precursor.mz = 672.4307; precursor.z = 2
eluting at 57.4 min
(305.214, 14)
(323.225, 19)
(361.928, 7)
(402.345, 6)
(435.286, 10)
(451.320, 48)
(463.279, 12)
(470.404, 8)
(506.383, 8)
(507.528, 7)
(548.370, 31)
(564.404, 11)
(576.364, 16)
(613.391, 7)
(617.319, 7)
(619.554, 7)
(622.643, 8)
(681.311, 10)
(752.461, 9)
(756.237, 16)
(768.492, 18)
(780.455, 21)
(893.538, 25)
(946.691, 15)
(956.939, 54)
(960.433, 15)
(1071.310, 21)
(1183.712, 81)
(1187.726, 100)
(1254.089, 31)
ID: (tmtpro)-SALGFIK(tmtpro)
How sure: fairly confident
Chemical formula: C51[13C]14H108N10[15N]4O15 | Cleavages seen: 4 of 6 | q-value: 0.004 | From protein: RRP12-like protein (RRP12, Q5JTH9) | Protein positions: 961-967 | Protein's organism: Homo sapiens | Observed mass: 1342.847 Da | Order not shown by the fragments: S1-A2, G4-F5
Explained peaks: [(305.214, "tag ion"), (435.286, "a2"), (451.320, "y1"), (463.279, "b2"), (548.370, "a3"), (564.404, "y2"), (576.364, "b3"), (752.461, "a5"), (768.492, "y4"), (780.455, "b5"), (893.538, "b6")]

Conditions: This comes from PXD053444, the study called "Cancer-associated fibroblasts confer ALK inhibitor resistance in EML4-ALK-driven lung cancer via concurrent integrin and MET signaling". Sample: Homo sapiens. The protein sample was treated with trypsin for digestion. Analysis was carried out on Q Exactive.